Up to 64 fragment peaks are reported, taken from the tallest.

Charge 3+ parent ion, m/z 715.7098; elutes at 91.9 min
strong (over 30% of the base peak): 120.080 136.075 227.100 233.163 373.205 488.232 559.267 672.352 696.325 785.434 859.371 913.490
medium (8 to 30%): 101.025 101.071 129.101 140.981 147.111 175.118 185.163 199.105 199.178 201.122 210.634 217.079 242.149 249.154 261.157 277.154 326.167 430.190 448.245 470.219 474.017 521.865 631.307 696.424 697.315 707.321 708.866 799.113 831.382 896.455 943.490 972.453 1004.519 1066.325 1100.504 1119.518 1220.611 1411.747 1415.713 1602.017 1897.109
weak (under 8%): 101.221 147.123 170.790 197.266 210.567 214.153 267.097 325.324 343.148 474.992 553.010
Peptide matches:
  FIPEVGSPEYLQLIADPEK: 0.99
Mods: none
Formula: C100H153N21O31
Theoretical neutral mass: 2144.1041 Da
Precursor error: +1.6 ppm
Protein match: Lipoxygenase (AXG93_4776s1460, A0A176VTP0)
Protein's organism: Marchantia polymorpha
Peaks accounted for: 147.111: y1, 373.205: y3, 488.232: y4, 559.267: y5, 672.352: y6, 785.434: y7, 913.490: y8, 261.157: b2, 1119.518: b10, 129.101: y1-H2O, 470.219: y4-H2O, 448.245: y8-H2O^2, 233.163: a2, 199.105: internal PE-CO, 214.153: internal LQ-CO, 227.100: internal PE, 242.149: internal LQ, 277.154: internal YL, 326.167: internal PEV, 631.307: internal PEYLQ, 101.071: imm(Q), 120.080: imm(F), 136.075: imm(Y)

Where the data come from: Taxonomy: Marchantia polymorpha. The sample: run type: fraction series; material: thallus with rhizoids; pooled conditions: Tak-1, Tak-2, Mpfer-1, Mpmri-1; extract: strong cation exchange fractionation; fraction: SCX fraction 6. The sample was digested using trypsin. The instrument was Q Exactive Plus, and the fragmentation method was HCD.